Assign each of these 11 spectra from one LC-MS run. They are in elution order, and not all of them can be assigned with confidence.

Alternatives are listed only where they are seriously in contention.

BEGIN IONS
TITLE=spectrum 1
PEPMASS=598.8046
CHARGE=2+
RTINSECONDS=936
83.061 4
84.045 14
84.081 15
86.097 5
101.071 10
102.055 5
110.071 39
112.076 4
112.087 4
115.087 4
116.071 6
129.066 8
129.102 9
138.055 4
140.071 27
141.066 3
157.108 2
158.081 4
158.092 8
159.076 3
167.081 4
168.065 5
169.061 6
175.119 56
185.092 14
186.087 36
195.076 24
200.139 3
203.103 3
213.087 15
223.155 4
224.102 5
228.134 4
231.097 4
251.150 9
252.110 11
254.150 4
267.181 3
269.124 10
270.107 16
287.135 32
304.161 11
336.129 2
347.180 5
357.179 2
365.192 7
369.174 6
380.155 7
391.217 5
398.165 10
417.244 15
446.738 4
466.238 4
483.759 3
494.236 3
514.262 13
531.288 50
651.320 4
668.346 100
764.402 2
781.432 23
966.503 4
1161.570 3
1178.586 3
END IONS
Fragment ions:
y1 +R: 175.12
y2 +E: 304.16
y3 +I: 417.24
y4 +N: 531.29
y5 +H: 668.35
y6 +L: 781.43
y6²⁺: 391.22
y8 +GQ: 966.50
y8²⁺: 483.76
b2 +ET: 231.10
y1-H2O: 157.11
y1-NH3: 158.09
y2-NH3: 287.14
y4-NH3: 514.26
y5-NH3: 651.32
y6-NH3: 764.40
y7-NH3²⁺: 446.74
b2-H2O: 213.09
b3-H2O: 270.11
b4-H2O: 398.17
a1: 102.06
a2: 203.10
int(TG-H2O): 141.07
int(TG): 159.08
int(GQ): 186.09
int(NI-CO): 200.14
int(LH-CO): 223.16
int(NI): 228.13
int(LH): 251.15
int(HN): 252.11
int(NIE): 357.18
int(LHN): 365.19
int(HNIE): 494.24
immonium E-H2O: 84.05
immonium L/I: 86.10
immonium Q: 101.07
immonium H: 110.07
immonium R-NH3: 112.09
Call: ETGQLHNIER, 99%

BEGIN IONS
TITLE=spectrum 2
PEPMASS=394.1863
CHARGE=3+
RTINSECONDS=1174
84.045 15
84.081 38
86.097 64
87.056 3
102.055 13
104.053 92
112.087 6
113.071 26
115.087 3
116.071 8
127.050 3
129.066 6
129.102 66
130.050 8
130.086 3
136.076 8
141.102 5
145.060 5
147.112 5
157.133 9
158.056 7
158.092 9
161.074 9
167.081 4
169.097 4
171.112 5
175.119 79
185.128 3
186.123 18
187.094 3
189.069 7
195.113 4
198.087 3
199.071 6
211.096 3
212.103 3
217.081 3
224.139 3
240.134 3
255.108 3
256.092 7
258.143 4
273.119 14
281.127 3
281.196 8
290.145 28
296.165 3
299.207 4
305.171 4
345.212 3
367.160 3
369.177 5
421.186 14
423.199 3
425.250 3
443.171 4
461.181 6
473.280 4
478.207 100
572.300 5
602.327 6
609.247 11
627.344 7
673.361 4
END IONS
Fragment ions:
y1 +R: 175.12
y2 +D: 290.15
y3 +M: 421.19
y3²⁺: 211.10
y4 +G: 478.21
y5 +M: 609.25
b2 +GK: 186.12
b3 +I: 299.21
b6 +GSE: 572.30
y1-NH3: 158.09
y2-NH3: 273.12
y4-NH3: 461.18
b2-NH3: 169.10
b3-H2O: 281.20
b3-H2O²⁺: 141.10
b5-H2O: 425.25
int(GS-H2O): 127.05
int(GS): 145.06
int(MG-CO): 161.07
int(IG): 171.11
int(MG): 189.07
int(SE-H2O): 199.07
int(SE): 217.08
int(IGS-H2O): 240.13
int(IGS): 258.14
immonium E-H2O: 84.05
immonium K-NH3: 84.08
immonium L/I: 86.10
immonium E: 102.06
immonium M: 104.05
immonium R-NH3: 112.09
Call: GKIGSEMGMDR, 99%

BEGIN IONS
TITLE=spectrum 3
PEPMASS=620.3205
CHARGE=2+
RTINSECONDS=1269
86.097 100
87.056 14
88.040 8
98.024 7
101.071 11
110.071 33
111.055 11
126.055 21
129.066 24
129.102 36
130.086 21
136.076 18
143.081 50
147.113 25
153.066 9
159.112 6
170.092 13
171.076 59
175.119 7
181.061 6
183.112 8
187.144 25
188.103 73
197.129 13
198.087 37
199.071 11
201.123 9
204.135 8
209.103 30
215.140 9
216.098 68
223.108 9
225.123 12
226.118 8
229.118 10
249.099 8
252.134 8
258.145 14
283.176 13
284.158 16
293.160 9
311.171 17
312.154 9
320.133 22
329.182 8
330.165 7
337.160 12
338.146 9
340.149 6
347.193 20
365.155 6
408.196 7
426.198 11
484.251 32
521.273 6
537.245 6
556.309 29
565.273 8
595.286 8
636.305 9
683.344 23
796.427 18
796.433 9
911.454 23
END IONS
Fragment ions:
y1 +K: 147.11
y3 +AE: 347.19
y4 +H: 484.25
y6 +AQ: 683.34
y7 +L: 796.43
y8 +D: 911.45
b2 +NT: 216.10
b3 +L: 329.18
y1-H2O: 129.10
y1-NH3: 130.09
y2-H2O: 258.15
y3-NH3: 330.17
y5-NH3: 595.29
b2-H2O: 198.09
b2-NH3: 199.07
b3-H2O: 311.17
b3-NH3: 312.15
b4-H2O: 426.20
a1: 87.06
a2: 188.10
int(TL-CO): 187.14
int(TL-H2O): 197.13
int(LD-CO): 201.12
int(HA): 209.10
int(TL): 215.14
int(LD): 229.12
int(HAE-H2O): 320.13
int(AQH): 337.16
int(HAE): 338.15
int(AQHA): 408.20
immonium L/I: 86.10
immonium D: 88.04
immonium Q: 101.07
immonium H: 110.07
Call: NTLDLAQHAEK, 99%

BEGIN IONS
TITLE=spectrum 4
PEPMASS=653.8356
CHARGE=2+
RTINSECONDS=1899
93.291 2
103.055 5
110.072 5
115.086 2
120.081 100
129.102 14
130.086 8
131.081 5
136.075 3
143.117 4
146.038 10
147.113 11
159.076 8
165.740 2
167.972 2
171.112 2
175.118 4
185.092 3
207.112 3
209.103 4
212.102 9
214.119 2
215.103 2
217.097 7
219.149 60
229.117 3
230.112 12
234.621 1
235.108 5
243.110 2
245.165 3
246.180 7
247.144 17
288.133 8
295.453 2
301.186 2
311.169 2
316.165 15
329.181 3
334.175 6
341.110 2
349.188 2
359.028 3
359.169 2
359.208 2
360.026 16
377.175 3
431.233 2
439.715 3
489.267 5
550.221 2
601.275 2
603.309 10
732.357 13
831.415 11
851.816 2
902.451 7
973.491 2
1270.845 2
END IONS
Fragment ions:
y1 +K: 147.11
y2 +V: 246.18
y5 +GGE: 489.27
y6 +N: 603.31
y7 +E: 732.36
y8 +V: 831.42
y9 +A: 902.45
y10 +A: 973.49
b2 +VF: 247.14
b3 +S: 334.18
y1-H2O: 129.10
y1-NH3: 130.09
b3-H2O: 316.17
a2: 219.15
int(SA-CO): 131.08
int(AV-CO): 143.12
int(SA): 159.08
int(AV): 171.11
int(FS-CO): 207.11
int(SAA-H2O): 212.10
int(FS-H2O): 217.10
int(VE): 229.12
int(SAA): 230.11
int(FS): 235.11
int(SAAV): 329.18
immonium F: 120.08
Call: VFSAAVENGGEVK, 99%

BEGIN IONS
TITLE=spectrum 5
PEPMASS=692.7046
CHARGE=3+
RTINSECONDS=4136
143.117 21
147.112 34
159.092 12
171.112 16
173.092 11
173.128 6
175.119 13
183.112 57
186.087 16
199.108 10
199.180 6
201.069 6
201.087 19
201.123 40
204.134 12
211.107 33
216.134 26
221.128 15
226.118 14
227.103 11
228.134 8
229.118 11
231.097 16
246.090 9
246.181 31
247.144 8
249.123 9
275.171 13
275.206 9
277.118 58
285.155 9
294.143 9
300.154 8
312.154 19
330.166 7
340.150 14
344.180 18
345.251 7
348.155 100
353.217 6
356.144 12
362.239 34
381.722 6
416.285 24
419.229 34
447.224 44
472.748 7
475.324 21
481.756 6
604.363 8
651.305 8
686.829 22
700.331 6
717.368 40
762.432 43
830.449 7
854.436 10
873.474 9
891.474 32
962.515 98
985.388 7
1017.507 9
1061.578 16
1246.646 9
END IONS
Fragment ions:
y1 +K: 147.11
y2 +K: 275.21
y3 +S: 362.24
y4 +L: 475.32
y5 +E: 604.36
y7 +AS: 762.43
y7²⁺: 381.72
y8 +E: 891.47
y9 +A: 962.52
y9²⁺: 481.76
y10 +V: 1061.58
y12 +NA: 1246.65
b2 +MN: 246.09
b6: 717.37
b7 +I: 830.45
b8²⁺ +N: 472.75
y8-H2O: 873.47
b4-H2O²⁺: 229.12
b6-NH3: 700.33
int(NAV): 285.16
int(VAE): 300.15
int(SEL-H2O): 312.15
int(SEL): 330.17
int(TEL): 344.18
Call: MNKTELINAVAEASELSKK, 99%

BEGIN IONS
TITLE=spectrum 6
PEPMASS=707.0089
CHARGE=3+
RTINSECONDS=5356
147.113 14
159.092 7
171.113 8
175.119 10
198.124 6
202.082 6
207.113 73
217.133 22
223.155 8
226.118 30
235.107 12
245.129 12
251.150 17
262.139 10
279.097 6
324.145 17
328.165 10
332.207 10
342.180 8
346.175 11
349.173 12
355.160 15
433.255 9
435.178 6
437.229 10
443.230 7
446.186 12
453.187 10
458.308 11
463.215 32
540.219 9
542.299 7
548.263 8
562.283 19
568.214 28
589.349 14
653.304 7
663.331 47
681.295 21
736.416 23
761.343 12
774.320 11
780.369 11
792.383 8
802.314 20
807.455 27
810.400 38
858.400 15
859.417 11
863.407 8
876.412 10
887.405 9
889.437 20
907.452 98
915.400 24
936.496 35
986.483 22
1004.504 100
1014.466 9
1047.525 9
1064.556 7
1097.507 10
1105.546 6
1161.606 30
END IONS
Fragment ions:
y1 +K: 147.11
y2 +D: 262.14
y3 +S: 349.17
y4 +N: 463.22
y5 +V: 562.28
y6 +T: 663.33
y7 +F: 810.40
y8 +P: 907.45
y9 +P: 1004.50
y10 +T: 1105.55
b2 +AY: 235.11
b6: 802.31
b7 +L: 915.40
b8 +V: 1014.47
y4-NH3: 446.19
y7-H2O: 792.38
y8-H2O: 889.44
b9-H2O: 1097.51
a2: 207.11
a6: 774.32
a7: 887.41
int(NS): 202.08
int(PF-CO): 217.13
int(HL-CO): 223.16
int(PF): 245.13
int(HL): 251.15
int(YD): 279.10
int(WH): 324.15
int(PFT-H2O): 328.17
int(PPF): 342.18
int(PFT): 346.18
int(EWH-H2O): 435.18
int(WHL): 437.23
int(TPPF): 443.23
int(EWH): 453.19
int(PPFTV): 542.30
int(DEWH): 568.21
immonium W: 159.09
Call: AYDEWHLVTPPFTVNSDK, 99%

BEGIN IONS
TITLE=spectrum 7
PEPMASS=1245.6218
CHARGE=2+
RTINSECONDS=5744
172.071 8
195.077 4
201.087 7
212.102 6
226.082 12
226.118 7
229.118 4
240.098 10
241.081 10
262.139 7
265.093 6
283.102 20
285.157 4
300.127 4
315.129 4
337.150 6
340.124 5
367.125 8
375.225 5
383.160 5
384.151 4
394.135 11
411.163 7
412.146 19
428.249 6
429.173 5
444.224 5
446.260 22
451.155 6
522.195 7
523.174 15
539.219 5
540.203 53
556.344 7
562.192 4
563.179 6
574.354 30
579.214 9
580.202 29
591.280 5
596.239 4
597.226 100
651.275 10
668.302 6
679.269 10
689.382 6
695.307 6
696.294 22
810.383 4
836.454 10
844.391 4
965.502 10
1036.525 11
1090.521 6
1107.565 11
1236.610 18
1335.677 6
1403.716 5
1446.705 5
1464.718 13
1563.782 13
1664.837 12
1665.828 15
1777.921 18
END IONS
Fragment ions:
y2 +DK: 262.14
y3 +L: 375.23
y4 +A: 446.26
y5 +K: 574.35
y6 +D: 689.38
y7 +F: 836.45
y8 +E: 965.50
y9 +A: 1036.53
y10 +A: 1107.57
y11 +E: 1236.61
y12 +V: 1335.68
y13 +E: 1464.72
y14 +V: 1563.78
y15 +T: 1664.84
y16 +L: 1777.92
b3 +QEG: 315.13
b4 +N: 429.17
y4-H2O: 428.25
y5-H2O: 556.34
y13-H2O: 1446.71
b2-H2O: 240.10
b2-NH3: 241.08
b4-H2O: 411.16
b4-NH3: 412.15
b5-H2O: 539.22
b5-NH3: 540.20
b6-H2O: 596.24
b6-NH3: 597.23
b7-H2O: 695.31
b7-NH3: 696.29
int(GN): 172.07
int(EA): 201.09
int(VE): 229.12
int(QGV): 285.16
int(GNQ): 300.13
y15 isotope: 1665.83
Call: QEGNQGVLTVEVEAAEFDKALDK, 99%

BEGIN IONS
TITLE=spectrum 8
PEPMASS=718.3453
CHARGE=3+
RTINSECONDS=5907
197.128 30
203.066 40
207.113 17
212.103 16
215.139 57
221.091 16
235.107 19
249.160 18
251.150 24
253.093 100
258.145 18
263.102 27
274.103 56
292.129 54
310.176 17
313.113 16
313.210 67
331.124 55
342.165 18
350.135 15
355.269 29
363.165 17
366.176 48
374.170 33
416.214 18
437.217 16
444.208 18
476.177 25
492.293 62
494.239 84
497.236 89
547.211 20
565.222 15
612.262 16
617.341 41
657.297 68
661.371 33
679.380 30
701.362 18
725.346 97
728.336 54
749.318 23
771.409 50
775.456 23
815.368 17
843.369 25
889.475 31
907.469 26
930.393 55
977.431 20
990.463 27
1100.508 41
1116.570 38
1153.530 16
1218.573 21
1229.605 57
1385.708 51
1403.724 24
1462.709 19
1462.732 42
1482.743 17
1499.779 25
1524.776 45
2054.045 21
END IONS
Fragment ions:
y2 +YK: 310.18
y5 +GHL: 617.34
y9: 1116.57
y12 +TNM: 1462.71
y10-H2O: 1229.61
a2: 215.14
Call: EIFDSVTNMEEQIGHLYK, 60%; anything else, 40%

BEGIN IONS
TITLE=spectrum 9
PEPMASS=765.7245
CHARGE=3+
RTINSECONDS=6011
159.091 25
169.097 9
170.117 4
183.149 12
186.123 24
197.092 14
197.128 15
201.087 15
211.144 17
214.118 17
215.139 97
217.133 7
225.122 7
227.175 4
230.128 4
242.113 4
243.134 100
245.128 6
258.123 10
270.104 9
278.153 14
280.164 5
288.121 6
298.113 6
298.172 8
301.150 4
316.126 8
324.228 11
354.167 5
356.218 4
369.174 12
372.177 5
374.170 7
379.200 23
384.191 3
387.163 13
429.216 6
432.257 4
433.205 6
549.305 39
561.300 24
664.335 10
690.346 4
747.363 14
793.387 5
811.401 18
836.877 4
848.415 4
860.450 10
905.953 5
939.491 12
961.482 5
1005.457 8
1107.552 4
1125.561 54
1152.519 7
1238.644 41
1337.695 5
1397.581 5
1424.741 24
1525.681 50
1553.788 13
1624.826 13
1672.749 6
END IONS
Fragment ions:
y2 +MK: 278.15
y3 +T: 379.20
y5 +GI: 549.31
y6 +D: 664.34
y7 +F: 811.40
y8 +K: 939.49
y10 +GE: 1125.56
y11 +I: 1238.64
y13 +SV: 1424.74
y14 +E: 1553.79
y15 +A: 1624.83
y16²⁺ +W: 905.95
b2 +LE: 243.13
b3 +I: 356.22
y7-H2O: 793.39
y10-H2O: 1107.55
b2-H2O: 225.12
a2: 215.14
int(AE): 201.09
int(WA-CO): 230.13
int(WA): 258.12
int(AES): 288.12
int(EW): 316.13
int(EIE-H2O): 354.17
int(EIE): 372.18
int(EWA): 387.16
int(IEW): 429.22
int(FDGI): 433.21
immonium W: 159.09
Call: LEIEWAESVIGEKFDGITMK, 99%

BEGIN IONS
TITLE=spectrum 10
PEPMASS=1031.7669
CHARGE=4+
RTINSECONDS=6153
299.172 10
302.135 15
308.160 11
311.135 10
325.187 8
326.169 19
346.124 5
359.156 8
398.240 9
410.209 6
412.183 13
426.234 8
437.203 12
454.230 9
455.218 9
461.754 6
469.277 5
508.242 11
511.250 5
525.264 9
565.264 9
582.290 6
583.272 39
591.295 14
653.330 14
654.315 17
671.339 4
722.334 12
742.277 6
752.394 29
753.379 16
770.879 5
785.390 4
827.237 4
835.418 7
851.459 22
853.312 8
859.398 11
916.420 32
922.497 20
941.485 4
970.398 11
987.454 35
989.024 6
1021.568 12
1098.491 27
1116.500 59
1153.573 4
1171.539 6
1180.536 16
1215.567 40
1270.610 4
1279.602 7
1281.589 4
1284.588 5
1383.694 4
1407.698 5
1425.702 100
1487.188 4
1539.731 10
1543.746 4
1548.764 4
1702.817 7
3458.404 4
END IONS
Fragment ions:
y5: 591.30
y6 +M: 722.33
y7 +H: 859.40
y8 +G: 916.42
y9 +A: 987.45
y10 +E: 1116.50
y11 +V: 1215.57
y13 +PL: 1425.70
y14 +N: 1539.73
y15 +Y: 1702.82
y23²⁺: 1279.60
b7: 671.34
y10-H2O: 1098.49
y13-H2O: 1407.70
y23-H2O²⁺: 1270.61
b3-H2O: 325.19
b3-NH3: 326.17
b4-H2O: 454.23
b4-NH3: 455.22
b5-H2O: 525.26
b6-H2O: 582.29
b6-NH3: 583.27
b7-H2O: 653.33
b7-NH3: 654.32
b8-H2O: 752.39
b8-NH3: 753.38
b9-H2O: 851.46
b10-H2O: 922.50
b11-H2O: 1021.57
b20-NH3²⁺: 989.02
b23-NH3²⁺: 1153.57
int(AGAV): 299.17
int(TEA): 302.14
int(TED): 346.12
int(TEAG): 359.16
Call: QITEAGAVVAVLGDLEANKNVDDVYNPLVEAGHMTEDVK, 90%

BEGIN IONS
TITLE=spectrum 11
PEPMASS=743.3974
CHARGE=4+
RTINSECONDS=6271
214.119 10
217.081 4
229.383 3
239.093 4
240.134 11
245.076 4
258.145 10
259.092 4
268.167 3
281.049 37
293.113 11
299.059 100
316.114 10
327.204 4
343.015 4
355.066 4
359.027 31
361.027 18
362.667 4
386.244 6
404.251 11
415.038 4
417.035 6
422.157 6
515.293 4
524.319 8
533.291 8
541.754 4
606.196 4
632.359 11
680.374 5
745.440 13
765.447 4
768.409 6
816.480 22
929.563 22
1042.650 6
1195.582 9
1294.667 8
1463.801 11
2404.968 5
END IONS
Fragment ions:
y3 +KEK: 404.25
y4 +E: 533.29
y5 +V: 632.36
y6 +L: 745.44
y7 +A: 816.48
y8 +L: 929.56
y9 +L: 1042.65
y12 +YEE: 1463.80
b2 +NV: 214.12
b3 +L: 327.20
y2-H2O: 258.15
y3-H2O: 386.24
int(DEA): 316.11
int(YEE): 422.16
Call: NVLSTHLGASIDEAVYEELLALVEKEK, 90%

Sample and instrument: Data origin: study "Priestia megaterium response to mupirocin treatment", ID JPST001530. The specimen is from Priestia megaterium NBRC 15308 = ATCC 14581. Sample conditions: strain: NBRC 15308 (ATCC 14581). Enzyme used for proteolysis: trypsin. Spectra were acquired on Q Exactive.